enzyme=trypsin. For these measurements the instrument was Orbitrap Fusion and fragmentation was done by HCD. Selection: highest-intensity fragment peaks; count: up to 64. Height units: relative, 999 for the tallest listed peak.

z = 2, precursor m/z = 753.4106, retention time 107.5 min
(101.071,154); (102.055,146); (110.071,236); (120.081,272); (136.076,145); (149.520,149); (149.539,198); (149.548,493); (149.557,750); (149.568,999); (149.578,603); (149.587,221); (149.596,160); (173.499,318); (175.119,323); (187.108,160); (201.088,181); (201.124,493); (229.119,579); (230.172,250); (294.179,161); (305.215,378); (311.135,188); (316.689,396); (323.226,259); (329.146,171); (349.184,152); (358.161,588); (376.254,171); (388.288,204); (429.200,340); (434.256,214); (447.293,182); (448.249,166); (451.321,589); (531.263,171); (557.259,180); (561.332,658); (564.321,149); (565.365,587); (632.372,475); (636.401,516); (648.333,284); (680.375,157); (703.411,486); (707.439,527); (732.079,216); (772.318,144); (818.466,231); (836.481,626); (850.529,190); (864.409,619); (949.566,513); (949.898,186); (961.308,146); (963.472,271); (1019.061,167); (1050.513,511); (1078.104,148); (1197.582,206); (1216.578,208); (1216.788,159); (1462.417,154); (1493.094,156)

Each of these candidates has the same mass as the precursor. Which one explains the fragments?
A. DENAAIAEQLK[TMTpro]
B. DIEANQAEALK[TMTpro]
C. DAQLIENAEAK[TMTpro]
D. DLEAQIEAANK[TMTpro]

D, sequence DLEAQIEAANK[TMTpro].

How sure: almost certain, 99%
What each peak is: [(451.321, "y1+"), (565.365, "y2+"), (636.401, "y3+"), (707.439, "y4+"), (836.481, "y5+"), (949.566, "y6+"), (229.119, "b2+"), (358.161, "b3+"), (429.200, "b4+"), (557.259, "b5+"), (818.466, "y5-H2O+"), (201.124, "a2+"), (311.135, "internal-EAQ-H2O"), (329.146, "internal-EAQ"), (101.071, "immonium Q"), (102.055, "immonium E"), (305.215, "intact tag")]